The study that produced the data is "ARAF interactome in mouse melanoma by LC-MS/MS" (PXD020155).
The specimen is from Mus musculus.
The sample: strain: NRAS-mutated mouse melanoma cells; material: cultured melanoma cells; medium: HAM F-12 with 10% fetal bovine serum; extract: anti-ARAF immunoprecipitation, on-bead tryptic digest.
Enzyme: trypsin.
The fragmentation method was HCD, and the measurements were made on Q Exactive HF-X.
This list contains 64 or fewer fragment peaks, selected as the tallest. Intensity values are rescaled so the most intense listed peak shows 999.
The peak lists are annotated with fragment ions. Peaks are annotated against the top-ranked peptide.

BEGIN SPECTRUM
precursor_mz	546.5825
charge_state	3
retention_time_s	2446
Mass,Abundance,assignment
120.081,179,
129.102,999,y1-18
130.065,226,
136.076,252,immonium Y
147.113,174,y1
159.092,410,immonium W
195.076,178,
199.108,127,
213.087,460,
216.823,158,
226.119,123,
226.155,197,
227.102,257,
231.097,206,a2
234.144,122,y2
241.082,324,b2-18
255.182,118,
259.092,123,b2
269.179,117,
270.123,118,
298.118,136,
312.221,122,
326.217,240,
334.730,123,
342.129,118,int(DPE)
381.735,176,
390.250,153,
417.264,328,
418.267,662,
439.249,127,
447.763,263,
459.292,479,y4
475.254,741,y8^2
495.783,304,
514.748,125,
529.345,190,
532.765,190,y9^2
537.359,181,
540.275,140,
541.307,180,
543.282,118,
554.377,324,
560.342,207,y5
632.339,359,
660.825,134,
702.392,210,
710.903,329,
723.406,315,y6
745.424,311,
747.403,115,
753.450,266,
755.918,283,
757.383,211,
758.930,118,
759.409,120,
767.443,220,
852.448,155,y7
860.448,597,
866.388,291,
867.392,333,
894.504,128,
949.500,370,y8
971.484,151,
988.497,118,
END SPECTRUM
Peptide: EEEWDPEYTPKSK
Est. probability: 99%
PTMs: none
Cleavages seen: 9 of 12
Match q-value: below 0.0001
Precursor neutral mass: 1636.726 Da